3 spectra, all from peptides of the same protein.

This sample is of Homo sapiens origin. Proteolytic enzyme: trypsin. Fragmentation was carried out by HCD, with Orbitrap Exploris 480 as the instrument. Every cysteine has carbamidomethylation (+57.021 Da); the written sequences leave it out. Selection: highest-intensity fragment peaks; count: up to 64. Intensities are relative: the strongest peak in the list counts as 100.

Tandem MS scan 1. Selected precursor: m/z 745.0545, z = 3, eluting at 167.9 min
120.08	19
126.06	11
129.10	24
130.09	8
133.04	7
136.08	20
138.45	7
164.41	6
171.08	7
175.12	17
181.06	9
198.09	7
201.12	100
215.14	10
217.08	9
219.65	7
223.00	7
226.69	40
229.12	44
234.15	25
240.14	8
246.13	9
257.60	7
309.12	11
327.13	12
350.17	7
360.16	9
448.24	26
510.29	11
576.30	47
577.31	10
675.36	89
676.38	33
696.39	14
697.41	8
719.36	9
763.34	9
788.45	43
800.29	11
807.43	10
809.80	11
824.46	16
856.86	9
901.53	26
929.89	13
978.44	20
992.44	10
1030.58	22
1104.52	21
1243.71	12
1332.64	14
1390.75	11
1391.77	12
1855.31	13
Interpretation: DILDEEKFNVELIVQCIR (confidence 0.99)
Annotated peaks:
120.08	19	Imm-F
126.06	11	unknown
129.10	24	unknown
130.09	8	unknown
133.04	7	Imm-C(cam)
136.08	20	unknown
138.45	7	unknown
164.41	6	unknown
171.08	7	unknown
175.12	17	y1
181.06	9	unknown
198.09	7	unknown
201.12	100	a2
215.14	10	unknown
217.08	9	unknown
219.65	7	unknown
223.00	7	unknown
226.69	40	unknown
229.12	44	b2
234.15	25	unknown
240.14	8	unknown
246.13	9	unknown
257.60	7	unknown
309.12	11	unknown
327.13	12	unknown
350.17	7	unknown
360.16	9	unknown
448.24	26	y3
510.29	11	unknown
576.30	47	y4
577.31	10	unknown
675.36	89	y5
676.38	33	unknown
696.39	14	unknown
697.41	8	unknown
719.36	9	unknown
763.34	9	unknown
788.45	43	y6
800.29	11	unknown
807.43	10	unknown
809.80	11	unknown
824.46	16	y13²⁺
856.86	9	unknown
901.53	26	y7
929.89	13	unknown
978.44	20	unknown
992.44	10	unknown
1030.58	22	y8
1104.52	21	b9
1243.71	12	y10
1332.64	14	b11
1390.75	11	y11
1391.77	12	unknown
1855.31	13	unknown

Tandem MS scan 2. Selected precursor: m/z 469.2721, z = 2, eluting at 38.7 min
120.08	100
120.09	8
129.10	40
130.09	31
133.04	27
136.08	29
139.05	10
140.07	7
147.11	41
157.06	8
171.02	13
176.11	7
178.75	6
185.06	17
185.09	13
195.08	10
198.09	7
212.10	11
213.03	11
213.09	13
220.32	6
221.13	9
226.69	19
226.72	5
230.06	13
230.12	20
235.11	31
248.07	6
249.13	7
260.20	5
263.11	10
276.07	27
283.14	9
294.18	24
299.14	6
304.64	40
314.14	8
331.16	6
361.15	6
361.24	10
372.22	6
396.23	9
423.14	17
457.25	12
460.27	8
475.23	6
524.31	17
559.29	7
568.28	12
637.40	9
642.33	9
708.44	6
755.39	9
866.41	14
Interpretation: QTALYTLK (confidence 0.99)
Annotated peaks:
120.08	100	unknown
120.09	8	unknown
129.10	40	y1-H2O
130.09	31	y1-NH3
133.04	27	unknown
136.08	29	Imm-Y
139.05	10	unknown
140.07	7	unknown
147.11	41	y1
157.06	8	unknown
171.02	13	unknown
176.11	7	unknown
178.75	6	unknown
185.06	17	unknown
185.09	13	unknown
195.08	10	unknown
198.09	7	unknown
212.10	11	b2-H2O
213.03	11	unknown
213.09	13	b2-NH3
220.32	6	unknown
221.13	9	unknown
226.69	19	unknown
226.72	5	unknown
230.06	13	unknown
230.12	20	b2
235.11	31	unknown
248.07	6	unknown
249.13	7	unknown
260.20	5	y2
263.11	10	unknown
276.07	27	unknown
283.14	9	b3-H2O
294.18	24	unknown
299.14	6	unknown
304.64	40	unknown
314.14	8	unknown
331.16	6	unknown
361.15	6	unknown
361.24	10	y3
372.22	6	unknown
396.23	9	b4-H2O
423.14	17	unknown
457.25	12	unknown
460.27	8	precursor-H2O²⁺
475.23	6	unknown
524.31	17	y4
559.29	7	b5-H2O
568.28	12	unknown
637.40	9	y5
642.33	9	unknown
708.44	6	y6
755.39	9	unknown
866.41	14	unknown

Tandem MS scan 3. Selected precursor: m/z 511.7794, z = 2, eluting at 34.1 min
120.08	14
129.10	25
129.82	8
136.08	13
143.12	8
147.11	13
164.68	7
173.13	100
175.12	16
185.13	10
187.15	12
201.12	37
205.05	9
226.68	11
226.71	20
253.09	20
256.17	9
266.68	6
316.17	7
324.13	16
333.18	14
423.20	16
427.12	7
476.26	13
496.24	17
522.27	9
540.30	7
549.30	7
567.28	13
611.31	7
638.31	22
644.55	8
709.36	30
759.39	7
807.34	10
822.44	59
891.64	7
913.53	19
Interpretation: TVLAAAYGEK (confidence 0.99)
Annotated peaks:
120.08	14	unknown
129.10	25	y1-H2O
129.82	8	unknown
136.08	13	Imm-Y
143.12	8	unknown
147.11	13	y1
164.68	7	unknown
173.13	100	a2
175.12	16	unknown
185.13	10	internal LA
187.15	12	unknown
201.12	37	b2
205.05	9	unknown
226.68	11	unknown
226.71	20	unknown
253.09	20	unknown
256.17	9	internal LAA
266.68	6	unknown
316.17	7	unknown
324.13	16	unknown
333.18	14	y3
423.20	16	unknown
427.12	7	unknown
476.26	13	unknown
496.24	17	y4
522.27	9	unknown
540.30	7	unknown
549.30	7	unknown
567.28	13	y5
611.31	7	unknown
638.31	22	y6
644.55	8	unknown
709.36	30	y7
759.39	7	unknown
807.34	10	unknown
822.44	59	y8
891.64	7	unknown
913.53	19	unknown
Probably co-isolated: DHAVVVGVYRPPPK [z=3] - 253.09 b2, 324.13 b3, 423.20 b4, 522.27 b5, 913.53 y8

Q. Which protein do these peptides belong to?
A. HEAT repeat-containing protein 1 (HEATR1, Q9H583).